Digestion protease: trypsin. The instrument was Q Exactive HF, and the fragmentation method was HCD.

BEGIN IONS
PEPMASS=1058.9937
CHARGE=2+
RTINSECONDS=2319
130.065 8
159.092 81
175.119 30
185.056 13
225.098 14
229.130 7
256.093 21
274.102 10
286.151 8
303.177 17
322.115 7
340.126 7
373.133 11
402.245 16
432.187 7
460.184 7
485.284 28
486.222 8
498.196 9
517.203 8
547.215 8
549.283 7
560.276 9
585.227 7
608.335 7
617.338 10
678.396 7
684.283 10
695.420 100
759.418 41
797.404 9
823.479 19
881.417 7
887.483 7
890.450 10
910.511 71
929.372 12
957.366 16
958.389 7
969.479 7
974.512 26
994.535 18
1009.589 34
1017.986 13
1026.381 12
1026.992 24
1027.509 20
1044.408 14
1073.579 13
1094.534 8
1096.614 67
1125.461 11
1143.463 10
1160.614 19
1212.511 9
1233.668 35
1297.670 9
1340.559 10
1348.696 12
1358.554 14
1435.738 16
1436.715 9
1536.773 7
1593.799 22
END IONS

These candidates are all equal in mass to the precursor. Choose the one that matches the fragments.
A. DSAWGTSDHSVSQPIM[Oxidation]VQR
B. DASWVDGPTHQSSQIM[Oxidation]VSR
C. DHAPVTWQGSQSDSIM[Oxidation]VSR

Answer: A (DSAWGTSDHSVSQPIM[Oxidation]VQR).

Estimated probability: 99%
What each peak is: 175.119: y1 | 303.177: y2 | 402.245: y3 | 549.283: y4 | 759.418: y6 | 887.483: y7 | 974.512: y8 | 1073.579: y9 | 1160.614: y10 | 1297.670: y11 | 274.102: b3 | 460.184: b4 | 517.203: b5 | 957.366: b9 | 1044.408: b10 | 1143.463: b11 | 1358.554: b13 | 286.151: y2-17 | 485.284: y4-64 | 695.420: y6-64 | 823.479: y7-64 | 910.511: y8-64 | 1096.614: y10-64 | 1233.668: y11-64 | 1348.696: y12-64 | 1435.738: y13-64 | 1536.773: y14-64 | 1593.799: y15-64 | 185.056: b2-18 | 256.093: b3-18 | 1026.381: b10-18 | 1125.461: b11-18 | 1212.511: b12-18 | 1340.559: b13-18 | 432.187: a4 | 929.372: a9 | 1026.992: p-64^2 | 322.115: internal SDH-18 | 340.126: internal SDH | 159.092: immonium W